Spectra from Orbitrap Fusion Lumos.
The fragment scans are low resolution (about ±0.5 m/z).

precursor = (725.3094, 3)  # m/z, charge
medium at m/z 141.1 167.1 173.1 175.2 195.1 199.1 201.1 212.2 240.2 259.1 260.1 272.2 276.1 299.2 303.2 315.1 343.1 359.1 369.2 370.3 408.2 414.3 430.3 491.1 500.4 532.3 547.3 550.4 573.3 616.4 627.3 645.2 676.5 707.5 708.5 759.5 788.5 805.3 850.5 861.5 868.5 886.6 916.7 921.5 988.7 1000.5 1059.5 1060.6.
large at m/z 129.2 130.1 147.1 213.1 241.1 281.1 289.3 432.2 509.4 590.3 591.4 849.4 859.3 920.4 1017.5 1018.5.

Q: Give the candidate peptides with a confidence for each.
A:
1. ES[Phospho]PRPPAAAEAPAGSDGEDGGR (very strong)

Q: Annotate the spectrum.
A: 1017.5 (y11) | 849.4 (y9) | 590.3 (y6) | 1018.5 (y11 M+1) | 920.4 (y10) | 509.4 (y11^2) | 289.3 (y3) | 850.5 (y9 M+1) | 175.2 (y1) | 1000.5 (b21^2) | 921.5 (y10 M+1) | 645.2 (y14^2) | 550.4 (b4) | 315.1 (b5-H2O^2)

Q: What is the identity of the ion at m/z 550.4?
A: m/z 550.4 = b4; the first 4 residues (ESPR), charge 1+.

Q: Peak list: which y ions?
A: y1, y3, y6, y9, y10, y11 and y14.